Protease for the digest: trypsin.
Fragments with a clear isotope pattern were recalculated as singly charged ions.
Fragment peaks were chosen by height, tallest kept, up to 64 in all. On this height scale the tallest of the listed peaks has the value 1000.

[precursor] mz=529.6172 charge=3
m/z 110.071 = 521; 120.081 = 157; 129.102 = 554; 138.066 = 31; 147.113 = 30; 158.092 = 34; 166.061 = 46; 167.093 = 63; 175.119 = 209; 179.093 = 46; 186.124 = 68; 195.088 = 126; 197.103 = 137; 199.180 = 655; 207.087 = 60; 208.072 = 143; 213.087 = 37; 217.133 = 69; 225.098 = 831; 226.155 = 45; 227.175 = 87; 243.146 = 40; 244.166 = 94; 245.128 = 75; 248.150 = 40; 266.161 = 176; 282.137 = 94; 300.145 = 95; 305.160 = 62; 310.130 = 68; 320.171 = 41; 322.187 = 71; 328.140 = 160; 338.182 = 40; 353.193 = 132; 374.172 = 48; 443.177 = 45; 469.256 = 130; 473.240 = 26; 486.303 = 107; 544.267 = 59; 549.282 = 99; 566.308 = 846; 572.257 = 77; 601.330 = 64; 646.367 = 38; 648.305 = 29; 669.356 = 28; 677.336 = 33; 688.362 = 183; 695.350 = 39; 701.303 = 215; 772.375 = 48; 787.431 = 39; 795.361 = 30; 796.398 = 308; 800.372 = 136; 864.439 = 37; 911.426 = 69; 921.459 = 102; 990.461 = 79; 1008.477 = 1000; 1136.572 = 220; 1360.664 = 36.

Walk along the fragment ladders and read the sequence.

The precursor appears at m/z 529.6172 with charge 3+; its neutral mass is 1585.830 Da.

Reading the y ions from the C-terminus, with water plus a proton (19.018) as the start:
y1 175.119: +156.101 = R
y2 322.187: +147.068 = F
y3 469.256: +147.069 = F
y4 566.308: +97.052 = P
y5 695.350: +129.042 = E
y6 796.398: +101.048 = T
y7 911.426: +115.028 = D
y8 1008.477: +97.051 = P
y9 1136.572: +128.095 = K
y11 1360.664: +224.092 = a gap that fits H + S (order open)
From the end of the y ladder to the whole peptide (MH+): 226.17 = maybe L/I + L/I

Together the steps give <226.17><224.092>KPDTEPFFR, with each open stretch written as its mass.

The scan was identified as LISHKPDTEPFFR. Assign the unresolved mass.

LI weighs 226.168, for the gap of 226.17.
SH weighs 224.091, for the gap of 224.092.
Peptide mass: 1585.825 Da (calculated).

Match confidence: 0.99
Fragment ions: 110.071 is imm. H | 120.081 is imm. F | 158.092 is y1-17 | 175.119 is y1 | 197.103 is SH-28 internal | 199.180 is a2 | 207.087 is SH-18 internal | 213.087 is PD internal | 217.133 is b4-18(2+) | 225.098 is SH internal | 226.155 is KP internal | 227.175 is b2 | 245.128 is PF internal | 266.161 is HK internal | 305.160 is y2-17 | 320.171 is ISH-18 internal | 322.187 is y2 | 338.182 is ISH internal | 353.193 is SHK internal | 374.172 is EPF internal | 443.177 is PDTE internal | 469.256 is y3 | 549.282 is y4-17 | 566.308 is y4 | 677.336 is y5-18 | 695.350 is y5 | 796.398 is y6 | 911.426 is y7 | 990.461 is y8-18 | 1008.477 is y8 | 1136.572 is y9 | 1360.664 is y11